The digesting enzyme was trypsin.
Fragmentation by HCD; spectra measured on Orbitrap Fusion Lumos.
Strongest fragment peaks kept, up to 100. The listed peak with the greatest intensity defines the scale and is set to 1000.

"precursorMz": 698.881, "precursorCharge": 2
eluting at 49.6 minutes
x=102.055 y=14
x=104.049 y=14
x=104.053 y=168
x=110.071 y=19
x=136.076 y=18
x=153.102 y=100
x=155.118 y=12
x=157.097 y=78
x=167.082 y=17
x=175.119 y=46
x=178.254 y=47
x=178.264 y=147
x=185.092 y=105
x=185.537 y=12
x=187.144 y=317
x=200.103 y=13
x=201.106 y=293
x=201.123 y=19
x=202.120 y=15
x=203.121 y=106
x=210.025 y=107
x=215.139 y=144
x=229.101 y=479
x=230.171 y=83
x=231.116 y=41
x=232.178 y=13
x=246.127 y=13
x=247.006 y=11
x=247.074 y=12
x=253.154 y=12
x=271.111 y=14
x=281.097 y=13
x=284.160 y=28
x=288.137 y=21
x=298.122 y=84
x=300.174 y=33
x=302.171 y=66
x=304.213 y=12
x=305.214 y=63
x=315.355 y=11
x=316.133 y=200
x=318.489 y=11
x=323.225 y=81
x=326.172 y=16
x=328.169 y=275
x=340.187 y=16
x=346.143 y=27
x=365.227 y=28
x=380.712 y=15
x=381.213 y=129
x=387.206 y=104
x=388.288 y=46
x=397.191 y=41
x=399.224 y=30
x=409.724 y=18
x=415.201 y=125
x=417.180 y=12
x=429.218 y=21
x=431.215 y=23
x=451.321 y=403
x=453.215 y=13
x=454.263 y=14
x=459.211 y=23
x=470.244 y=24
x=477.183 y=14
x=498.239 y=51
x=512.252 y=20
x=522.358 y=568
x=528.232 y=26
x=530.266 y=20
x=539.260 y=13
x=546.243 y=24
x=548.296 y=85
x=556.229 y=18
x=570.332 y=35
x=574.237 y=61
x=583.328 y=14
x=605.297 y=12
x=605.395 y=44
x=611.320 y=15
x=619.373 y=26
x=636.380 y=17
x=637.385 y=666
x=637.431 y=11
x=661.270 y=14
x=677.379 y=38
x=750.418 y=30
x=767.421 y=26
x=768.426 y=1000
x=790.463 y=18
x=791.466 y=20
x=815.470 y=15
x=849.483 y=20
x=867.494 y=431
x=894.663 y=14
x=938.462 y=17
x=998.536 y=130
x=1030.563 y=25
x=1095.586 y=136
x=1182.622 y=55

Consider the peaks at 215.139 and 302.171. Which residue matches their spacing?
The difference is 87.032, which corresponds to serine (S), residue mass 87.032.

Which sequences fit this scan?
TISPMVMDAK[+304.2071]
Confidence: 99%

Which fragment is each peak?
y1 451.32, y2 522.36, y3 637.39, y4 768.43, y5 867.49, y6 998.54, y7 1095.59, y7²⁺ 548.30, y8 1182.62, b2 215.14, b3 302.17, b4 399.22, b5 530.27, y3-H2O 619.37, y4-H2O 750.42, y5-H2O 849.48, b3-H2O 284.16, b4-H2O 381.21, b5-H2O 512.25, b6-H2O 611.32, a2 187.14, int SP-CO 157.10, int SP-H2O 167.08, int SP 185.09, int PM-CO 201.11, int IS 201.12, int MV-CO 203.12, int PM 229.10, int MV 231.12, int MD 247.07, int SPM-H2O 298.12, int SPM 316.13, int PMV 328.17, int VMD 346.14, int SPMV 415.20, int VMDA 417.18, int ISPM 429.22, int PMVM 459.21, int MVMD 477.18, int PMVMD 574.24, imm(M) 104.05, tag ion 305.21

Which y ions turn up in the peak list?
y1, y2, y3, y4, y5, y6, y7 and y8.

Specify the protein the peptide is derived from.
Vinculin (Vcl, Q64727), residues 793 to 802.